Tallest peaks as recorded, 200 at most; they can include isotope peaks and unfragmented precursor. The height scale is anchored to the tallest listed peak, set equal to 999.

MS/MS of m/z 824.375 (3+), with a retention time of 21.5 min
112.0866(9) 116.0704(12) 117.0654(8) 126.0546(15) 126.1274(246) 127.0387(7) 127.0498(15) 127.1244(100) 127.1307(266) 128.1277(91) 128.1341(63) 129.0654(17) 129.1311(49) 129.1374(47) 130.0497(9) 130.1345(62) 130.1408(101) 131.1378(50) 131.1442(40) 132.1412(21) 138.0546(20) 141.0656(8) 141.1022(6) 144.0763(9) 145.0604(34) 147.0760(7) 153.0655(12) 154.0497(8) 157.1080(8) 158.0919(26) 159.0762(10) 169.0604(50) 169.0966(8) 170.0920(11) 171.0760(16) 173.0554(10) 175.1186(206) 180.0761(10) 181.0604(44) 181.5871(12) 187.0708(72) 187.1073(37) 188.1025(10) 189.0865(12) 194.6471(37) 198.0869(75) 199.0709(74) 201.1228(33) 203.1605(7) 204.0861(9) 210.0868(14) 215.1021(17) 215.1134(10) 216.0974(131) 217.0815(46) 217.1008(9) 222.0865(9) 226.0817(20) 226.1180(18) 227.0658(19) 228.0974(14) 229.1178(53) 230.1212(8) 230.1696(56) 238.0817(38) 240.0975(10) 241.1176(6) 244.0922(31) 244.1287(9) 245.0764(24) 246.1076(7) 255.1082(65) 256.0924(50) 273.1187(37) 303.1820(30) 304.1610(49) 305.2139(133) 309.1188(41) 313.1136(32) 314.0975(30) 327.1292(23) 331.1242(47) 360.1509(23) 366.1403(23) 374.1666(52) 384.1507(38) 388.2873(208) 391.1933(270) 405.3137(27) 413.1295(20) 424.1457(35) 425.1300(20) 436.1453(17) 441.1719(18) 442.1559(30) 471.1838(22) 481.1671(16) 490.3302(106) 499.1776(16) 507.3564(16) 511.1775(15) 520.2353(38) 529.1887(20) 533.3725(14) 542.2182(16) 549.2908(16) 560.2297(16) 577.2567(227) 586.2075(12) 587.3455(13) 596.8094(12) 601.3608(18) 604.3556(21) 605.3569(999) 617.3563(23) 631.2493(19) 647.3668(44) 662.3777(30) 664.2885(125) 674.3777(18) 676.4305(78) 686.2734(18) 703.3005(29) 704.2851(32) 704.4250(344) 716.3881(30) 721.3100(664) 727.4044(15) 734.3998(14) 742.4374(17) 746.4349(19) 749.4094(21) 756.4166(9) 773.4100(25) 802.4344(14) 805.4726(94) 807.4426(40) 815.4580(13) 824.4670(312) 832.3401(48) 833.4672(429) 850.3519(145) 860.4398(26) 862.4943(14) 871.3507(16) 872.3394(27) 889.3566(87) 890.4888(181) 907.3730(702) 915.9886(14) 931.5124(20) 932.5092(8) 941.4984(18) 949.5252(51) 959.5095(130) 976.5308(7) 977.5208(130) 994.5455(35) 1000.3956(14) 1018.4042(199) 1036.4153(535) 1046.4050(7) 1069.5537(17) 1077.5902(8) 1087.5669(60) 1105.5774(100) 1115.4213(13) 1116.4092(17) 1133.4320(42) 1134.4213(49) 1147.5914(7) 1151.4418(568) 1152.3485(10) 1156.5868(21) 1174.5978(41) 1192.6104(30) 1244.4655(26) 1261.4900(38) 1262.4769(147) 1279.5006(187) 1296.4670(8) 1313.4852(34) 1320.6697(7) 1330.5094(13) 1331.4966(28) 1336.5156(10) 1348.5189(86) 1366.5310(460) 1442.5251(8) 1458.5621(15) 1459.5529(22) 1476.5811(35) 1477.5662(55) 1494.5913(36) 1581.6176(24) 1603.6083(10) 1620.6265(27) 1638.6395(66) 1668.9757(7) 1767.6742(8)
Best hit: K[TMTpro]GDVEGSQSQDEGEGSGESER, 99%
Modifications: a TMTpro tag on K1
Chemical formula: C90[13C]7H156N28[15N]2O45
Calculated monoisotopic mass: 2470.1016 Da
Intensity explained: 82%
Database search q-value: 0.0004
Precursor neutral mass: 2470.103 Da
Marked peaks: 605.3569 [b(3)+], 907.3730 [y(9)+], 721.3100 [y(7)+], 1151.4418 [y(11)+], 1036.4153 [y(10)+], 1366.5310 [y(13)+], 833.4672 [b(5)+], 704.4250 [b(4)+], 391.1933 [y(3)+], 127.1307 [reporter ion], 126.1274 [reporter ion], 577.2567 [y(5)+], 175.1186 [y(1)+], 1018.4042 [y(10)-H2O+], 1279.5006 [y(12)+], 890.4888 [b(6)+], 1262.4769 [y(12)-NH3+], 850.3519 [y(8)+], 305.2139 [tag ion], 216.0974 [int(SQ)], 959.5095 [b(7)-H2O+], 977.5208 [b(7)+], 664.2885 [y(6)+], 490.3302 [b(2)+], 130.1408 [reporter ion], 1105.5774 [b(8)+], 127.1244 [reporter ion], 805.4726 [a(5)+], 128.1277 [reporter ion], 889.3566 [y(9)-H2O+], 1348.5189 [y(13)-H2O+], 676.4305 [a(4)+], 198.0869 [int(SQ-H2O)], 199.0709 [int(ES-H2O)], 187.0708 [int(EG)], 1638.6395 [y(16)+], 255.1082 [int(GSQ-H2O)], 128.1341 [reporter ion], 130.1345 [reporter ion], 1087.5669 [b(8)-H2O+], 1477.5662 [y(14)-NH3+], 229.1178 [int(VE)], 374.1666 [y(3)-NH3+], 949.5252 [a(7)+], 131.1378 [reporter ion], 169.0604 [int(EG-H2O)], 304.1610 [y(2)+], 129.1311 [reporter ion], 1134.4213 [y(11)-NH3+], 832.3401 [y(8)-H2O+], 129.1374 [reporter ion], 331.1242 [int(SQD)], 217.0815 [int(ES)], 1133.4320 [y(11)-H2O+], 1174.5978 [b(9)-H2O+], 131.1442 [reporter ion], 520.2353 [y(4)+], 1261.4900 [y(12)-H2O+], 187.1073 [int(DV-CO)], 273.1187 [int(GSQ)], 1494.5913 [y(14)+], 1476.5811 [y(14)-H2O+], 145.0604 [int(GS)], 201.1228 [int(VE-CO)], 313.1136 [int(SQD-H2O)], 704.2851 [y(7)-NH3+], 244.0922 [int(QD)], 1192.6104 [b(9)+], 303.1820 [b(3)++], 703.3005 [y(7)-H2O+], 405.3137 [a(1)+], 1620.6265 [y(16)-H2O+], 158.0919 [y(1)-NH3+], 245.0764 [int(DE)], 1581.6176 [y(15)+], 360.1509 [int(GSQS)], 132.1412 [reporter ion], 631.2493 [y(12)-H2O++], 227.0658 [int(DE-H2O)], 215.1021 [int(DV)], 560.2297 [y(5)-NH3+], 127.0498 [int(GS-H2O)], 862.4943 [a(6)+], 815.4580 [b(5)-H2O+], 587.3455 [b(3)-H2O+], 596.8094 [b(9)++], 189.0865 [int(ES-CO)], 188.1025 [int(SQ-CO)], 173.0554 [int(GD)], 159.0762 [int(EG-CO)], 217.1008 [int(SQ) isotope], 112.0866 [imm(R-NH3)], 117.0654 [int(GS-CO)], 230.1212 [int(VE) isotope], 1077.5902 [a(8)+], 157.1080 [y(1)-H2O+], 1767.6742 [y(17)+], 1320.6697 [b(10)+]

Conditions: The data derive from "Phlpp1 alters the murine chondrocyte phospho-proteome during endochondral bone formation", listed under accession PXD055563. Sample organism: Mus musculus. Conditions of this sample: material: chondrocytes; extract: total protein (unenriched); fraction: 10. Peptides were produced with trypsin as the protease. The peptides were measured on Orbitrap Fusion Lumos.